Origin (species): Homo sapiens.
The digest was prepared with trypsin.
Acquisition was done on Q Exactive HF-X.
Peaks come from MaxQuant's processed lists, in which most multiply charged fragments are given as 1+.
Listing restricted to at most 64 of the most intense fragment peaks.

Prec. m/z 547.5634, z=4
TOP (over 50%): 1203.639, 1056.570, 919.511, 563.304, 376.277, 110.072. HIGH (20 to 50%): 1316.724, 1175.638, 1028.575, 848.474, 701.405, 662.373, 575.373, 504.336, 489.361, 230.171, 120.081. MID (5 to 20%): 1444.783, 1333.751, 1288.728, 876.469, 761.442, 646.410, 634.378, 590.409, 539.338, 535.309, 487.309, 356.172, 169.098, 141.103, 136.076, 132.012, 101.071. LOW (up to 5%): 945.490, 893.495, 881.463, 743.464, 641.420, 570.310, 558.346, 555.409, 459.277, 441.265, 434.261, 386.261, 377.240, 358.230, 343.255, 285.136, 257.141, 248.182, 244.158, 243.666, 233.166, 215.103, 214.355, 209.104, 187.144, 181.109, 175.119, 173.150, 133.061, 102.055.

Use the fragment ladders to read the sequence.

The precursor's neutral mass is 2186.224 Da, given m/z 547.5634 and charge 4+.

y fragments, read from the C-terminus, starting with one water and one proton (19.018):
y1 376.277: +357.259 = K(+229.16)
y2 504.336: +128.059 = Q
y3 575.373: +71.037 = A
y4 646.410: +71.037 = A
y5 743.464: +97.054 = P
From the final y ion to the full peptide (MH+): 1443.77 = an open gap

The b series goes from the N-terminus, and its starting value is a proton (1.007):
b1 358.230: +357.223 = Q with the terminal +229.16
b2 459.277: +101.047 = T
b4 701.405: +242.128 = tentatively E + L/I, order unknown
b5 848.474: +147.069 = F
b6 919.511: +71.037 = A
b7 1056.570: +137.059 = H
b8 1203.639: +147.069 = F
b9 1316.724: +113.085 = L/I
b10 1444.783: +128.059 = Q

Result: [TMT6plex]-QT<242.128>FAHFLQPAAQK[TMT6plex], incomplete where a mass is shown. I and L are not distinguished.

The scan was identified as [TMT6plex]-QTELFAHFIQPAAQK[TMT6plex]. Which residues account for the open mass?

242.128 Da is EL, whose residues add up to 242.127.
Whole peptide: calculated 2186.225 Da, measured 2186.224.

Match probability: 99%
Identified fragments: Imm-Q at 101.071, Imm-E at 102.055, Imm-H at 110.072, Imm-F at 120.081, int PA-CO at 141.103, int PA at 169.098, int AH-CO at 181.109, int AH at 209.104, whole tag at 230.171, y2-NH3²⁺ at 244.158, int HF-CO at 257.141, int HF at 285.136, int FAH at 356.172, b1 at 358.230, y1 at 376.277, b2-H2O at 441.265, b2 at 459.277, y2-NH3 at 487.309, y2 at 504.336, y3-NH3 at 558.346, b3-H2O at 570.310, y3 at 575.373, y4 at 646.410, b4 at 701.405, y5 at 743.464, b5 at 848.474, b6 at 919.511, a7 at 1028.575, b7 at 1056.570, a8 at 1175.638, b8 at 1203.639, a9 at 1288.728, b9 at 1316.724, b10 at 1444.783